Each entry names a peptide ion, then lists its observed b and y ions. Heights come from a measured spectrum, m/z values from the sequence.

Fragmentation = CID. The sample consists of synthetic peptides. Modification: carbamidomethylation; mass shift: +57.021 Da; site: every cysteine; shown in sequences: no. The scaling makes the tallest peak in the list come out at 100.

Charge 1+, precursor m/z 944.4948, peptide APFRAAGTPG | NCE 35
472.267	100	b(4)+
473.235	5	y(6)+
543.304	23	b(5)+
614.341	28	b(6)+
629.337	85	y(7)+
671.362	39	b(7)+
772.410	63	b(8)+
776.405	99	y(8)+
869.463	58	b(9)+
873.458	22	y(9)+

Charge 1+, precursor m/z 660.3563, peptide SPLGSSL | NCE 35
219.134	5	y(2)+
298.176	87	b(3)+
306.166	1	y(3)+
355.198	64	b(4)+
363.187	7	y(4)+
442.230	95	b(5)+
476.271	81	y(5)+
529.262	100	b(6)+
573.324	33	y(6)+

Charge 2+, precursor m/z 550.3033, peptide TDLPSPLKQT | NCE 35
217.082	13	b(2)+
248.124	7	y(2)+
330.166	25	b(3)+
376.219	15	y(3)+
385.724	17	y(7)++
426.745	4	b(8)++
427.219	5	b(4)+
442.266	32	y(8)++
489.303	4	y(4)+
490.774	56	b(9)++
499.779	7	y(9)++
514.251	25	b(5)+
586.356	33	y(5)+
611.304	2	b(6)+
673.388	9	y(6)+
724.388	12	b(7)+
770.441	100	y(7)+
852.483	25	b(8)+
883.525	10	y(8)+
980.541	20	b(9)+

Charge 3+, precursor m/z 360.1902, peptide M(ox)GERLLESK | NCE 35
234.145	64	y(2)+
302.150	9	b(5)++
373.232	9	y(6)++
423.213	55	b(7)++
437.753	18	y(7)++
466.729	100	b(8)++
476.271	18	y(4)+